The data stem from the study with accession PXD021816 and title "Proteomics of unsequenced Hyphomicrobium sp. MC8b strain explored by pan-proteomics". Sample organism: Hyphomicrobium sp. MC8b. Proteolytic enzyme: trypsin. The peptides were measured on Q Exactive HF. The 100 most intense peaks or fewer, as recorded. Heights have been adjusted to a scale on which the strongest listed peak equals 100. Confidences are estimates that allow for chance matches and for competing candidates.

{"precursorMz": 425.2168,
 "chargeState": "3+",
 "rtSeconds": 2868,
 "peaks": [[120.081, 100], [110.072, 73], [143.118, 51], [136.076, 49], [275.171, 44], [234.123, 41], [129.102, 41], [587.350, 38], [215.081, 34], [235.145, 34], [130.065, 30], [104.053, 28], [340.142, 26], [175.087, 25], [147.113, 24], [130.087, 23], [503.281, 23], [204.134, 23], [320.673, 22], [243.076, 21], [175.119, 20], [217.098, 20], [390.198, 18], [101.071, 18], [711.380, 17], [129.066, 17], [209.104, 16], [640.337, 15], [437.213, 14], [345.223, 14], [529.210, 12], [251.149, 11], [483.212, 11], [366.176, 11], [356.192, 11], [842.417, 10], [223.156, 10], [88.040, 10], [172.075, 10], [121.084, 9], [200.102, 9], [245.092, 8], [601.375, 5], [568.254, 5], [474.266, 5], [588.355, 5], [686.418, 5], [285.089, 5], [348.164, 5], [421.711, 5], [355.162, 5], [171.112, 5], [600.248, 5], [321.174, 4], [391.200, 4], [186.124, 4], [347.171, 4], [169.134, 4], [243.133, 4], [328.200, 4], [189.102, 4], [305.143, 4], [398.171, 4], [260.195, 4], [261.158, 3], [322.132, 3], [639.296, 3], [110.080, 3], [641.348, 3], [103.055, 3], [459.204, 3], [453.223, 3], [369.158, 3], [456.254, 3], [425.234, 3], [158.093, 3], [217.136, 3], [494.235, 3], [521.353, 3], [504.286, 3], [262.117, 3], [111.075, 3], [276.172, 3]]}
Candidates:
* NFGIMAHIDAGK, near certain
Precursor error: +0.1 ppm
Share of listed intensity explained: 63%
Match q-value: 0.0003
Order taken from the database: N1-F2, G3-I4
What each peak is: imm. D (88.040), internal AG-CO (101.071), imm. M (104.053), imm. H (110.072), imm. H 13C (111.075), imm. F (120.081), imm. F 13C (121.084), internal AG (129.066), y1-H2O (129.102), y1-NH3 (130.087), internal GI-CO (143.118), y1 (147.113), internal GI (171.112), y2-H2O (186.124), y2 (204.134), internal AH (209.104), internal HI-CO (223.156), a2 (234.123), b2-NH3 (245.092), internal HI (251.149), b2 (262.117), y3 (275.171), y3 13C (276.172), y6++ (320.673), y6++ 13C (321.174), internal MAH (340.142), y7++ (356.192), internal HID (366.176), y4 (390.198), y4 13C (391.200), y8++ (421.711), internal AHID (437.213), internal IMAH (453.223), y5 (503.281), y5 13C (504.286), y6 (640.337), y7 (711.380), y8 (842.417)